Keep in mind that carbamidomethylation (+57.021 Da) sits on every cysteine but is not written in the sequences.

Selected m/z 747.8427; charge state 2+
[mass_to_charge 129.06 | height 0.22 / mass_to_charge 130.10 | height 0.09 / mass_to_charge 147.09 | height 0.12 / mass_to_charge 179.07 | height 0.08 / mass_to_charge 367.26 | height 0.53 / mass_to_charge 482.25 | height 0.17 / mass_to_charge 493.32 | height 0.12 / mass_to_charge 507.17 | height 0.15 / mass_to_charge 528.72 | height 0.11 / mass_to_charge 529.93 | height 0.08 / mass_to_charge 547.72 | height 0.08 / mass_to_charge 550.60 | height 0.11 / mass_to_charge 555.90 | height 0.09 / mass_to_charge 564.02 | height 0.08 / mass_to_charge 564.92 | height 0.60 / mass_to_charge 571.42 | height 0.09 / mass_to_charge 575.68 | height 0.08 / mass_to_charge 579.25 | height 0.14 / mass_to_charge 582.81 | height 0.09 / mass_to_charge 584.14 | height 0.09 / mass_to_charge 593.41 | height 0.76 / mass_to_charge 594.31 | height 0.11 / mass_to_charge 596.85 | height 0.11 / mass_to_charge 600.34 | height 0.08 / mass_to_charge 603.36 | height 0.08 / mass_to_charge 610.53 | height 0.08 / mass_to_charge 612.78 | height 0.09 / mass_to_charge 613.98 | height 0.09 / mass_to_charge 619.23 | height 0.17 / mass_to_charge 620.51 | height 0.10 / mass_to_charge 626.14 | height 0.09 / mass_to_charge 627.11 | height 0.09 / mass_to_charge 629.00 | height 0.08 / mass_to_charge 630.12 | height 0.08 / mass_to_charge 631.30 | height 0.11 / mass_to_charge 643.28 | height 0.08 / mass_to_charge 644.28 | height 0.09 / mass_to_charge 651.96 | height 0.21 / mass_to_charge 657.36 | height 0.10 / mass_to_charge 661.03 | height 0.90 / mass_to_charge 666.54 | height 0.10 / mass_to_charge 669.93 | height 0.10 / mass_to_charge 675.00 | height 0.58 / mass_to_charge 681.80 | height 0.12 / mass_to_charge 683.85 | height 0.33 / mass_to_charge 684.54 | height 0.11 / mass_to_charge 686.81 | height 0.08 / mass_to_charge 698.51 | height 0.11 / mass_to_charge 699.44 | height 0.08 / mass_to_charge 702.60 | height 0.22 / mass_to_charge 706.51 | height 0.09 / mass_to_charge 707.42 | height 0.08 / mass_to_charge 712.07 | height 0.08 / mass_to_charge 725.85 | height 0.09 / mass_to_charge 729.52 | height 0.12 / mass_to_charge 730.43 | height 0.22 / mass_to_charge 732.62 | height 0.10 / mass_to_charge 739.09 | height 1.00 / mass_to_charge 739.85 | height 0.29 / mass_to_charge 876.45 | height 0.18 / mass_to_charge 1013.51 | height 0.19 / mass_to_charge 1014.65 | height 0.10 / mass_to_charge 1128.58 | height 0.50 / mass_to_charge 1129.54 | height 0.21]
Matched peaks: y1 147.09, y3 367.26, y4 482.25, y5 619.23, y6 706.51, y11++ 620.51, y12++ 669.93, b5 631.30, b8 876.45, b9 1013.51, b10 1128.58, b10++ 564.92, b11++ 593.41, b12++ 675.00, y12-H2O++ 661.03, a5 603.36, a1 or y1-H2O 129.06, parent-H2O++ 739.09, b9 isotope 1014.65, b10 isotope 1129.54
Peptide: RVCNTASSHDGYK (99%)
Modified residues: only the fixed ones
Formula: C60H95N21O22S
Calculated mass: 1493.6681 Da
Precursor error: +1.8 ppm
Explained intensity: 57%
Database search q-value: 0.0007
Species: Trypanosoma brucei
Precursor neutral mass: 1493.671 Da
Residues whose order the peaks leave open: C3-T5, A6-S7

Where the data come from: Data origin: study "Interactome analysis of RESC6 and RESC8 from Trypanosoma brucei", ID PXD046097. In terms of species, the sample is from Trypanosoma brucei. Peptides were produced with trypsin as the protease. MS/MS on Orbitrap Fusion Lumos, fragmentation by HCD. Expect fragment mass errors of up to 0.5 m/z.